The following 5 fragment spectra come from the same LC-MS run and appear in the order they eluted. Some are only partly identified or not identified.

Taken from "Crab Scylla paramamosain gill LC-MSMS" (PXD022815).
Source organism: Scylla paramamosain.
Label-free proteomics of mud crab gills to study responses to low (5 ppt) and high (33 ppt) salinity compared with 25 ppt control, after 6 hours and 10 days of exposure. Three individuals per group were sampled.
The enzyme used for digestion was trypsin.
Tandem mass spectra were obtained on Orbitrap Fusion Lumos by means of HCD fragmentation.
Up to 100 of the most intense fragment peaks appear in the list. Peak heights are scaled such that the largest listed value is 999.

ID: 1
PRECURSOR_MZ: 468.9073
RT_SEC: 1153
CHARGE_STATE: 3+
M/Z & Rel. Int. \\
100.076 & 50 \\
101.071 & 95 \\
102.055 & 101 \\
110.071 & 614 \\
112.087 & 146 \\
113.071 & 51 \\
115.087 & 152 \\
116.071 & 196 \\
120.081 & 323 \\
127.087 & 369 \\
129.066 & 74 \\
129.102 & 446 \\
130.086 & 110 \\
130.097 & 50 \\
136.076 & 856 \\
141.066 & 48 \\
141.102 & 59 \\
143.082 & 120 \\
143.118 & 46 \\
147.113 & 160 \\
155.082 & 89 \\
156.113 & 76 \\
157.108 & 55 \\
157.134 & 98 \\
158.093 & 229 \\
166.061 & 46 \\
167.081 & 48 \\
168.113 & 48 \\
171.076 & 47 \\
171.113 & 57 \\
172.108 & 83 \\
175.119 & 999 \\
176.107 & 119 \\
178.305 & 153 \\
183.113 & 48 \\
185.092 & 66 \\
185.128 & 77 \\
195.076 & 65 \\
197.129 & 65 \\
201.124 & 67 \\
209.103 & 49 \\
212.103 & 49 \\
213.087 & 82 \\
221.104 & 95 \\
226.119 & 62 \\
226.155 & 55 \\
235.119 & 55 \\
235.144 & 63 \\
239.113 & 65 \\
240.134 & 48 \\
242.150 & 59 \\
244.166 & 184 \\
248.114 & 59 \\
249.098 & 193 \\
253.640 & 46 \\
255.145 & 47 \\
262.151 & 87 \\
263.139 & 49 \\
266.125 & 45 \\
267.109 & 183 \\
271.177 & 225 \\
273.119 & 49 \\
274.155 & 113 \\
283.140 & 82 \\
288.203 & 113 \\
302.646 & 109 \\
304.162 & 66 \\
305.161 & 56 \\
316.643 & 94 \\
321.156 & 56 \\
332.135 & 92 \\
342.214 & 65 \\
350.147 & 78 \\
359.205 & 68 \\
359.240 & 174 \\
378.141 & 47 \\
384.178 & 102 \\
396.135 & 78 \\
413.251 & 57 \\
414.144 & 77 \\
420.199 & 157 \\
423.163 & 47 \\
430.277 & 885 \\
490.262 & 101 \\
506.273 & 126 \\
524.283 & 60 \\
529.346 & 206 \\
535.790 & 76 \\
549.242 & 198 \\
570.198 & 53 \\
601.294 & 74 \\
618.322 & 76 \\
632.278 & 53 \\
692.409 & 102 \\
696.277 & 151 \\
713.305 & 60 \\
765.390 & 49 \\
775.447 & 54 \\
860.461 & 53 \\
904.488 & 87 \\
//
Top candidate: K[Carbamyl]QHEM[Oxidation]YVAALR 0.50 or [Carbamyl]-KQHEM[Oxidation]YVAALR 0.35
Marked peaks (first sequence): y1+ = 175.119; y4+ = 430.277; Y immonium = 136.076; H immonium = 110.071; y1-NH3+ = 158.093; y2-NH3+ = 271.177; y5+ = 529.346; b4-NH3+ = 549.242; internal HE-H2O = 249.098; internal HE = 267.109; y3+ = 359.240; b3-NH3+ = 420.199; internal AA-CO = 115.087; b5-NH3+ = 696.277; R-NH3 immonium = 112.087; internal AA = 143.082; y2+ = 288.203; y6+ = 692.409; E immonium = 102.055; internal AL-CO = 157.134; Q immonium = 101.071; y8-CH4SO+ = 904.488; b2-NH3+ = 283.140; internal HEM[Oxidation]-H2O = 396.135; internal HEM[Oxidation] = 414.144; internal AL = 185.128; internal HE-CO = 239.113; y3-NH3+ = 342.214; internal YV-CO = 235.144; b5+ = 713.305; internal VAA = 242.150; y4-NH3+ = 413.251; internal VA = 171.113; y1-H2O+ = 157.108; y7-CH4SO+ = 775.447; internal YV = 263.139; internal VA-CO = 143.118; internal QH = 266.125

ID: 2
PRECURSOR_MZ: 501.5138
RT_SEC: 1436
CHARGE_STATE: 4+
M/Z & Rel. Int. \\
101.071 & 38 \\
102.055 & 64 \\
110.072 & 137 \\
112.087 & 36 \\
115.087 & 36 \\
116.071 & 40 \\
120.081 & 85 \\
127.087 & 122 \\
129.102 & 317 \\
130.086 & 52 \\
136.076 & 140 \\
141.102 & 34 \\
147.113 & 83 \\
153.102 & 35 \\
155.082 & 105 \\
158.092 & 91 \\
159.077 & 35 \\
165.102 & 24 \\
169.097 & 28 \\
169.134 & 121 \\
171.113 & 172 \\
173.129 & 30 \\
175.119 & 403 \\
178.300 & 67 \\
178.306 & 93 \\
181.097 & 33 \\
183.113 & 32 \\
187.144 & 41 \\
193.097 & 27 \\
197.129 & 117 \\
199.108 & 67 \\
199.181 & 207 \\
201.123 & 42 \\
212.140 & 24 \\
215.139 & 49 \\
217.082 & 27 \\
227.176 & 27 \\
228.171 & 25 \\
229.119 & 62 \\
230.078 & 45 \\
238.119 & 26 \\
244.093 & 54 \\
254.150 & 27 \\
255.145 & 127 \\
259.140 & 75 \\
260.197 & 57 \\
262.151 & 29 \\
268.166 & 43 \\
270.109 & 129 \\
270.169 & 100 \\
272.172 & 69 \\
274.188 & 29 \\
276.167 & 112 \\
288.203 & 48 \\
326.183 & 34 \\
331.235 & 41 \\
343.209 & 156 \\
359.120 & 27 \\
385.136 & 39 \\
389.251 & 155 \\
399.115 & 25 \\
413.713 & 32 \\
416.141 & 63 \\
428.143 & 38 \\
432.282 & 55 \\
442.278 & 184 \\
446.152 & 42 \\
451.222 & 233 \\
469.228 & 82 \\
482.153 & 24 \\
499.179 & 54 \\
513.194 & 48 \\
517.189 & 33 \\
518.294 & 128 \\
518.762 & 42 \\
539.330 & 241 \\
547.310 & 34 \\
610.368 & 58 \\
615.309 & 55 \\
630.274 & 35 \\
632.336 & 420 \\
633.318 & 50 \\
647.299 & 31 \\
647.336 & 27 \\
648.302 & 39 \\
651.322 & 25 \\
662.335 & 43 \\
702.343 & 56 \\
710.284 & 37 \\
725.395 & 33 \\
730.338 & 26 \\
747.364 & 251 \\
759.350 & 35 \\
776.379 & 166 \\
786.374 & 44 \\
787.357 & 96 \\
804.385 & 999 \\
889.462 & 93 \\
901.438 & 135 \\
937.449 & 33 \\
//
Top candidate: VKNN[Deamidated]GHSAQVEIDAPVAPR 0.80 or VKN[Deamidated]NGHSAQVEIDAPVAPR 0.15
Marked peaks (first sequence): y1+ = 175.119; y5+ = 539.330; y4+ = 442.278; y3+ = 343.209; H immonium = 110.072; y2-NH3+ = 255.145; y5++ = 270.169; y1-NH3+ = 158.092; b9++ = 469.228; y2+ = 272.172; E immonium = 102.055; y6+ = 610.368; internal APV = 268.166; b10++ = 518.762; Q immonium = 101.071; R-NH3 immonium = 112.087; y3-NH3+ = 326.183; y7+ = 725.395; b9+ = 937.449; b2+ = 228.171; b6+ = 651.322

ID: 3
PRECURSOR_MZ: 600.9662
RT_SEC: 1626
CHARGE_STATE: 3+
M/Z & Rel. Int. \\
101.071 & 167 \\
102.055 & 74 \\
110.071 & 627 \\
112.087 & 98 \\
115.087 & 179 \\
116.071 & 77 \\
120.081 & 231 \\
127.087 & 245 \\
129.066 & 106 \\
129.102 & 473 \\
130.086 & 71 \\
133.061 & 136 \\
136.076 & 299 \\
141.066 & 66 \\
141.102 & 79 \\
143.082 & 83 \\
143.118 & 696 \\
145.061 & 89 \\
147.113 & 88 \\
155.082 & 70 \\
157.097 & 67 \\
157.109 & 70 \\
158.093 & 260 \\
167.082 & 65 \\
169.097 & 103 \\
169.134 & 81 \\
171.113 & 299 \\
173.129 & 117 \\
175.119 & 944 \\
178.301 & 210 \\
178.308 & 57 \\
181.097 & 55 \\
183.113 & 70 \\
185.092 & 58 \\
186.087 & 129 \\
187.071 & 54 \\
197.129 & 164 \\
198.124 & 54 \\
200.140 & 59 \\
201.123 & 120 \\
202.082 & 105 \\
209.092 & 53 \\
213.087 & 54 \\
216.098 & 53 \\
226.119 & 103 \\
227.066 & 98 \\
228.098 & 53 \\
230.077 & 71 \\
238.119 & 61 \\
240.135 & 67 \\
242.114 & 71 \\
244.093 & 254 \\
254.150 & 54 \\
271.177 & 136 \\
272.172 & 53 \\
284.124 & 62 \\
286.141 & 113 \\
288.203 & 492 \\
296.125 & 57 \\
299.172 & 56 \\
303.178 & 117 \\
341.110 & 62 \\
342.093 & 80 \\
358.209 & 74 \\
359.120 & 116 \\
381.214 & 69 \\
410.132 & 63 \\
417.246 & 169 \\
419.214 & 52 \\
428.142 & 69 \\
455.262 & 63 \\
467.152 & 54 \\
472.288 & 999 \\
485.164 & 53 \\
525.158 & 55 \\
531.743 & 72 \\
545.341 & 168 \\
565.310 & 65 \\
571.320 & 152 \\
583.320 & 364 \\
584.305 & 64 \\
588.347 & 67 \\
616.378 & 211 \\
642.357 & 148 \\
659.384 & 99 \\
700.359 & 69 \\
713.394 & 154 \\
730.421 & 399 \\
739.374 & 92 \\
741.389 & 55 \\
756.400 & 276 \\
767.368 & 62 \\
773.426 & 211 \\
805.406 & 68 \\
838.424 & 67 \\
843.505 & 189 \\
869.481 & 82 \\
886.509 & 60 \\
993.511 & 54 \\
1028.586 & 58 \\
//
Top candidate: AVDQDNSGQINAK[Carbamyl]ELR 0.80
Marked peaks: y1+ = 175.119; a2+ = 143.118; y2+ = 288.203; b2+ = 171.113; y6-NH3+ = 756.400; y1-NH3+ = 158.093; y6+ = 773.426; y3+ = 417.246; Q immonium = 101.071; y4-NH3+ = 571.320; y5-NH3+ = 642.357; y2-NH3+ = 271.177; internal DQD = 359.120; b3+ = 286.141; y5+ = 659.384; R-NH3 immonium = 112.087; y7-NH3+ = 869.481; E immonium = 102.055; y1-H2O+ = 157.109; y4+ = 588.347; y7+ = 886.509; internal GQI = 299.172

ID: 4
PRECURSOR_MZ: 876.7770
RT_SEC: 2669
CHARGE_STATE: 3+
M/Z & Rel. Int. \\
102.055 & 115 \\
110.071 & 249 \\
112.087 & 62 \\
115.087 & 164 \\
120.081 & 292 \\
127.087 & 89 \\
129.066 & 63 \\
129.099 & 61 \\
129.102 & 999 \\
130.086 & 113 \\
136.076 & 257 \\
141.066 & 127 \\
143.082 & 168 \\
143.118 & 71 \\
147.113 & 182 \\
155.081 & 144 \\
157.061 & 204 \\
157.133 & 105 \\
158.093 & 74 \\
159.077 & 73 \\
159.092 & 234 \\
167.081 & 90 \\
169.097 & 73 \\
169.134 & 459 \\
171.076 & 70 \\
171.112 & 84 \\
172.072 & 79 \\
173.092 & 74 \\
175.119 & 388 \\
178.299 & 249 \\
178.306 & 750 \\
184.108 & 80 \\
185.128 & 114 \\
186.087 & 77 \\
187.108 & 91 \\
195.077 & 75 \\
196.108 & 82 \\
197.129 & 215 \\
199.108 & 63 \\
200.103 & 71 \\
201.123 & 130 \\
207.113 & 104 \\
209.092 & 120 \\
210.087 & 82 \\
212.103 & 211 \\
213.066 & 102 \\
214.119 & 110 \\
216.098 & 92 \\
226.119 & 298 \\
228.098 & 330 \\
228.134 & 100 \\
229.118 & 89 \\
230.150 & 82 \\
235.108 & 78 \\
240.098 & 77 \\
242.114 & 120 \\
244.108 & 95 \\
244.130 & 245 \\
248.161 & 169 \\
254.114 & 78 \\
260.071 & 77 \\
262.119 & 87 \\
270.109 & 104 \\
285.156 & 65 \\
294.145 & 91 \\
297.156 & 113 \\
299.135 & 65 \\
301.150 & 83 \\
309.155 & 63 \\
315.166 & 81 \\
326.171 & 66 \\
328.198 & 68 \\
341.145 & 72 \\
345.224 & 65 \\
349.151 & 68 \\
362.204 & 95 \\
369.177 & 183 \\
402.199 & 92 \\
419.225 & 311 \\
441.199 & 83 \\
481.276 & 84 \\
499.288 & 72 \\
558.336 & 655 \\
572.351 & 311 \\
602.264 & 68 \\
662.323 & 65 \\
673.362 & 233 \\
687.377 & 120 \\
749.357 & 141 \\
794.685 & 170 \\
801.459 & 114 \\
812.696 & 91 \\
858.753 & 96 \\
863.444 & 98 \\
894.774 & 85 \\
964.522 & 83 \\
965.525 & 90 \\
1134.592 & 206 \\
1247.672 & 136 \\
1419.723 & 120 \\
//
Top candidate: LADKATSFNPVGDISM[Oxidation]YKDGGVAVR with an M+1 precursor 0.85 or LADKATSFNP[Oxidation]VGDISMYKDGGVAVR with an M+1 precursor 0.05
Intensity explained: 22%
Marked peaks (first sequence): y6+ = 558.336; y1+ = 175.119; F immonium = 120.081; Y immonium = 136.076; y7+ = 673.362; y11-CH4SO+ = 1134.592; y12-CH4SO+ = 1247.672; y14-CH4SO+ = 1419.723; y8+ = 801.459; b2+ = 185.128; a2+ = 157.133; y9+ isotope = 965.525; b5-H2O+ = 481.276; y9+ = 964.522; y1-NH3+ = 158.093; b5+ = 499.288; y3-NH3+ = 328.198; y3+ = 345.224; R-NH3 immonium = 112.087

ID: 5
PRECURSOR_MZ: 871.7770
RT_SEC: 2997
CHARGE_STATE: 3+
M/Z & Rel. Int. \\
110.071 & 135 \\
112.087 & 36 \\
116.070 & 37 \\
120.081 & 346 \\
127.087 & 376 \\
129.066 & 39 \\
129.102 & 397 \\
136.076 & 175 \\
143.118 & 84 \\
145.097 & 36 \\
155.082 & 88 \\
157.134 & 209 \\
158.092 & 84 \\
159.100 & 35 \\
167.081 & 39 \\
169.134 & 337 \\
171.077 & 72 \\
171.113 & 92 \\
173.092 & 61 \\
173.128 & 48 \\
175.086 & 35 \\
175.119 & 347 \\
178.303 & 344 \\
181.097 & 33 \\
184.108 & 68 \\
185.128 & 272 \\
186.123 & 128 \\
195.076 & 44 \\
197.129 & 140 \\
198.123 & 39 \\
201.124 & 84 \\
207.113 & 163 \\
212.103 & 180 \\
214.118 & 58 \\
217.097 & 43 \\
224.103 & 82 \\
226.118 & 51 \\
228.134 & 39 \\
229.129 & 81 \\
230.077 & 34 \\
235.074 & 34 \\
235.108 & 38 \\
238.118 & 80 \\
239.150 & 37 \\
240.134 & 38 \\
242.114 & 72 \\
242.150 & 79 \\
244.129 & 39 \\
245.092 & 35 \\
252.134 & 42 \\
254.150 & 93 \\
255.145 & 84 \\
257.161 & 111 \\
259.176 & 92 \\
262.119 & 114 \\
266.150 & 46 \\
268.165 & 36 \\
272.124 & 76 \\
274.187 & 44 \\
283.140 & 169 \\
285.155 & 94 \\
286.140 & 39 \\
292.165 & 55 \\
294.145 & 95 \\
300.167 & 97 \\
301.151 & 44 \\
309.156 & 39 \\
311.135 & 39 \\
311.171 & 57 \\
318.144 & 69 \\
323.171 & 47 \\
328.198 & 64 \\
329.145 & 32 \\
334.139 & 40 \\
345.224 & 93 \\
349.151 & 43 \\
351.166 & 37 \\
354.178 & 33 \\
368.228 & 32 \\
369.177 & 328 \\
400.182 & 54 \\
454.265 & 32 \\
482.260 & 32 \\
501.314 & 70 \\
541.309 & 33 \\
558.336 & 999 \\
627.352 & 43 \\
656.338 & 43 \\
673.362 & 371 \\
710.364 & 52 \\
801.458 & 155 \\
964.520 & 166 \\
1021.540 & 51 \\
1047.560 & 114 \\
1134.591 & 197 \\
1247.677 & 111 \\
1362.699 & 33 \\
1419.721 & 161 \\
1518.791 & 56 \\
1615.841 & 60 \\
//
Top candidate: LADKATSFNPVGDISMYKDGGVAVR with an M+2 precursor 0.65 or LADKATSFN[Deamidated]PVGDISMYKDGGVAVR with an M+1 precursor 0.25
Marked peaks (first sequence): y6+ = 558.336; y7+ = 673.362; y1+ = 175.119; F immonium = 120.081; internal PVGD = 369.177; b2+ = 185.128; a2+ = 157.134; Y immonium = 136.076; y9+ = 964.520; y8+ = 801.458; y2-NH3+ = 257.161; internal GGVA = 285.155; internal PVG = 254.150; y3+ = 345.224; y1-NH3+ = 158.092; internal VGD = 272.124; y5+ = 501.314; y3-NH3+ = 328.198; internal GGV = 214.118; internal NPV = 311.171; internal KDG = 301.151; y2+ = 274.187; y7-NH3+ = 656.338; internal SFN = 349.151; internal GDI = 286.140; internal GVA = 228.134; R-NH3 immonium = 112.087; internal DGG = 230.077; y6-NH3+ = 541.309; internal DGGV = 329.145; b5-NH3+ = 482.260